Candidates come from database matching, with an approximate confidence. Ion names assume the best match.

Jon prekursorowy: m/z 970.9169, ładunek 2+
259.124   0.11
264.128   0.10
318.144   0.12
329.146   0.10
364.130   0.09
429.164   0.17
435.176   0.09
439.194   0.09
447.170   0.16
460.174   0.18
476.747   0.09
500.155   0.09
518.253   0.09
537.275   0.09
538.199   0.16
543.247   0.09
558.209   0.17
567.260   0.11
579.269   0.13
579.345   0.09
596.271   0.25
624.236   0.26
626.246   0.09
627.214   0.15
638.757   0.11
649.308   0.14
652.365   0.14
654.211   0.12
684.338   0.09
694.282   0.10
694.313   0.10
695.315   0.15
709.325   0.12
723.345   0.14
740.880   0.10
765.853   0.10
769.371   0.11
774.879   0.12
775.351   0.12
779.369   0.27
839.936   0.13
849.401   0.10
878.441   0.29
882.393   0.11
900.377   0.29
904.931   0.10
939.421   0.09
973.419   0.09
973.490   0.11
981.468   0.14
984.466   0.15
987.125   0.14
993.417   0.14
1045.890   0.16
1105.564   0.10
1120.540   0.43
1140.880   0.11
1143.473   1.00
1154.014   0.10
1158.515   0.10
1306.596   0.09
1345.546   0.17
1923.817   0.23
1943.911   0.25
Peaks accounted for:
  624.24 y_5
  900.38 y_7
  1143.47 y_10
  1345.55 y_12
  596.27 b_5
  364.13 b_3-H2O
  649.31 b_6-H2O
Best hit: MSYLTAMGADYLSC[Carbamidomethyl]DSR, probability 0.90
Mods: carbamidomethylation on C14; Formula: C80H125N21O29S3; Monoisotopic mass: 1939.8114 Da; Intensity explained: 23%; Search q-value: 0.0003; From protein: Tight junction protein 2 (Tjp2, Q9Z0U1); Location: 883-899; Protein's organism: Mus musculus

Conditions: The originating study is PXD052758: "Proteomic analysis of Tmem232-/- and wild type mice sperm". The biological material was derived from Mus musculus. Digestion enzyme: trypsin. Instrument for these spectra: timsTOF Pro. Note that fragments of known charge are reported as if singly charged.